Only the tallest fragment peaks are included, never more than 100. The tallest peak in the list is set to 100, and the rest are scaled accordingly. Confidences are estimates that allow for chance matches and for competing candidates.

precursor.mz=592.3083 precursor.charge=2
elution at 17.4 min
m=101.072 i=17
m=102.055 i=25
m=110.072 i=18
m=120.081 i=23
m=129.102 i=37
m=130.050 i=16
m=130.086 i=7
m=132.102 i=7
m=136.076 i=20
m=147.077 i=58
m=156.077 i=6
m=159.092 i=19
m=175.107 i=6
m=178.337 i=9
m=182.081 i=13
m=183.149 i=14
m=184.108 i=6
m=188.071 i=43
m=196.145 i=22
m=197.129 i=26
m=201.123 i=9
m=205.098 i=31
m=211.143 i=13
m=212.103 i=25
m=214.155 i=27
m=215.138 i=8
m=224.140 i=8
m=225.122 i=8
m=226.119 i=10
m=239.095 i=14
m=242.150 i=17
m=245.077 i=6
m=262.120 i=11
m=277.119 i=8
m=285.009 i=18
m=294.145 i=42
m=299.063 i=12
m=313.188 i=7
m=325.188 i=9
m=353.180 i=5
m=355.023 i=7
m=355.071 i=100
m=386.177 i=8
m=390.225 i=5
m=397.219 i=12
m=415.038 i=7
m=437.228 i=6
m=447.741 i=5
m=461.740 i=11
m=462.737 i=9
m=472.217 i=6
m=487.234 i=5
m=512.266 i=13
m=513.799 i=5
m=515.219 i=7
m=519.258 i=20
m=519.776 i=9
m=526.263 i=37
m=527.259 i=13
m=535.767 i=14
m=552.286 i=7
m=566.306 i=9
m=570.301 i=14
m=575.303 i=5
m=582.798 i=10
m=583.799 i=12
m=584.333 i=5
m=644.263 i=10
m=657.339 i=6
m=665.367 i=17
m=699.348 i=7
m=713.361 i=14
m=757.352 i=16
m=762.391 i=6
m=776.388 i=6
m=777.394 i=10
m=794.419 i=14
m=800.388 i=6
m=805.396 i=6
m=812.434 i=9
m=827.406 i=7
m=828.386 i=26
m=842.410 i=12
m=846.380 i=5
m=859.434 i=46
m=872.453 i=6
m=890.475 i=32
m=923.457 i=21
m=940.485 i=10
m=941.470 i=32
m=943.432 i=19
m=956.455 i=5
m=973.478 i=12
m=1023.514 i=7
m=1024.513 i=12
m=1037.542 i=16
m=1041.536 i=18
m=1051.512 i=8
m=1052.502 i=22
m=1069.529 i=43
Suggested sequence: LPNPKDPQFQ
Match confidence: 99%
Mods: none
Molecular formula: C54H82N14O16
Theoretical neutral mass: 1182.6033 Da
Mass error: -1.1 ppm
Cleavages seen: 6 of 9
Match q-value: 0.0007
Protein match: Isoform 3 of Calcium-binding tyrosine phosphorylation-regulated protein (CABYR, O75952-3)
Location: 227-236
Species: Homo sapiens
Order not shown by the fragments: P4-D6, P7-Q8
Labelled peaks:
147.077: y1
859.434: y7
294.145: y2
890.475: b8
120.081: imm F
519.258: y4
665.367: b6
101.072: imm Q
130.050: y1-NH3
1037.542: b9
183.149: a2
535.767: y9^2
713.361: int(PKDPQF)
527.259: y9-NH3^2
211.143: b2
842.410: y7-NH3
973.478: y8
583.799: prec-NH3^2
325.188: b3
277.119: y2-NH3
872.453: b8-H2O
437.228: b8-NH3^2
956.455: y8-NH3

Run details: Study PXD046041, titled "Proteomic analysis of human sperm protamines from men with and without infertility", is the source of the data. This one is from Homo sapiens. Recorded for this sample: material: sperm; extract: acid-extracted protamines, gel bands of protamine 1 and 2. The digestion used chymotrypsin. Recorded on Orbitrap Fusion Lumos.